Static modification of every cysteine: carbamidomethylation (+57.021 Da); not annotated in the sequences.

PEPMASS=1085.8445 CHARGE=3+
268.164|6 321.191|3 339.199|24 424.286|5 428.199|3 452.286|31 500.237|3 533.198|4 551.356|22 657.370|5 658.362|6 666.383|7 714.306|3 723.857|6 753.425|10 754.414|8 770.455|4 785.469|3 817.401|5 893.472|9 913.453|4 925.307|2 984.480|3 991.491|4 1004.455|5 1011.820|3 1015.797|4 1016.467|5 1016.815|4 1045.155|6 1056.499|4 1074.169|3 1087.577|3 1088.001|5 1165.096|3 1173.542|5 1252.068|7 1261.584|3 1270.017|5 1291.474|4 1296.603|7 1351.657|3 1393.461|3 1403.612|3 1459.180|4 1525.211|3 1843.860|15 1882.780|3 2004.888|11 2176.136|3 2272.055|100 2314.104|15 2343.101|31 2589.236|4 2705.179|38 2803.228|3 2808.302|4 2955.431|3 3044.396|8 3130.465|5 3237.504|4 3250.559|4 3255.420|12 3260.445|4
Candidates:
* [Delta:H(2)C(2)]-ALGALVDSCAPGLCPDWDSWDASKPVTNAR - tentative, 40%
* none of these - tentative, 60%
Precursor neutral mass: 3254.512 Da
Fragment annotation:
b3 268.164
b4-H2O 321.191
b4 339.199
PGLC internal 428.199
b5 452.286
b6 551.356
y6 657.370
b7 666.383
y13++ 723.857
b8 753.425
y7 785.469
b9 913.453
b10 984.480
y28+++ 1015.797
y19++ 1088.001
y22++ 1252.068
y26++ 1459.180
y17 2004.888
y20 2272.055
y21 2343.101
y24 2705.179

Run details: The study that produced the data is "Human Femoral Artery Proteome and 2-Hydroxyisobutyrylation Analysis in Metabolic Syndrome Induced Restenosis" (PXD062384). Derived from Homo sapiens. The proteins underwent trypsin digestion. Instrument for these spectra: timsTOF Pro. The software merged each recognised isotope cluster into one peak at charge 1.